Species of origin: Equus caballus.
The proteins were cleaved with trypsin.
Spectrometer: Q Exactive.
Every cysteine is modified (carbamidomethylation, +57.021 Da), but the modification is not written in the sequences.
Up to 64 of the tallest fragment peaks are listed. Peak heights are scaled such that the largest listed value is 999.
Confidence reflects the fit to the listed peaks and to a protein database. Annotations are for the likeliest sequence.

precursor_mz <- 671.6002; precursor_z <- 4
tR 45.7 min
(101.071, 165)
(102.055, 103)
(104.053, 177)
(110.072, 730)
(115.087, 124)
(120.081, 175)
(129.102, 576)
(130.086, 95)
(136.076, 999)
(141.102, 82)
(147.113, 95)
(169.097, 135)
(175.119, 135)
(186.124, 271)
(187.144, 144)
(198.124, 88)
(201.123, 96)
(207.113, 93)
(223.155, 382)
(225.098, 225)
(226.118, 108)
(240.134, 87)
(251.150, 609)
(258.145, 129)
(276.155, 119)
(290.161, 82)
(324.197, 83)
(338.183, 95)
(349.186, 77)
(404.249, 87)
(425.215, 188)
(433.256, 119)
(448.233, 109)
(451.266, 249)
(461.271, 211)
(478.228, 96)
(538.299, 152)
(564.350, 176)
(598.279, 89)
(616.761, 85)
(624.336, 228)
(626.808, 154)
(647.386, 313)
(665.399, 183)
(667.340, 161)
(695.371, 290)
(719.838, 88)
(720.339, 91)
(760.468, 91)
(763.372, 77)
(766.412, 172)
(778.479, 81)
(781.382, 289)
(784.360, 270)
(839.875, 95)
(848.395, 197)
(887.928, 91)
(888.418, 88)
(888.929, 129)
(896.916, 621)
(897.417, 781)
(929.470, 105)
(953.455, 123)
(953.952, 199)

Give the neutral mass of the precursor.
Neutral mass = 4 × (m/z − 1.00728) = 2682.372 Da.

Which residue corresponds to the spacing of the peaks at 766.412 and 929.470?
Delta = 163.058; match: tyrosine (Y) (residue mass 163.063).

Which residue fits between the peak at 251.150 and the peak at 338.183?
A residue mass of 87.032, that of serine (S), matches the observed gap of 87.033.

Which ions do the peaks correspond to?
147.113 y1 +K | 276.155 y2 +E | 404.249 y3 +K | 461.271 y4 +G | 624.336 y5 +Y | 695.371 y6 +A | 766.412 y7 +A | 929.470 y8 +Y | 887.928 y15(2+) | 953.455 y16(2+) +M | 251.150 b2 +HL | 338.183 b3 +S | 451.266 b4 +L | 564.350 b5 +L | 665.399 b6 +T | 778.479 b7 +I | 129.102 y1-18 | 130.086 y1-17 | 258.145 y2-18 | 433.256 b4-18 | 647.386 b6-18 | 324.197 b6-18(2+) | 760.468 b7-18 | 223.155 a2 | 667.340 parent-17(4+) | 186.124 int GK | 201.123 int LS | 349.186 int YGK | 478.228 int YGKE | 101.071 Imm-Q | 102.055 Imm-E | 104.053 Imm-M | 110.072 Imm-H | 136.076 Imm-Y | 953.952 y16(2+) iso1

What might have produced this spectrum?
HLSLLTIMSNRLCSQYAAYGKEK [very high]
Further peaks fit a co-eluting peptide: HSTVLENLPQEADRDEYQLLCR (4+, m/z 672.33): 175.119 y1 | 225.098 b2 | 425.215 b4 | 448.233 y3 | 538.299 b5 | 781.382 b7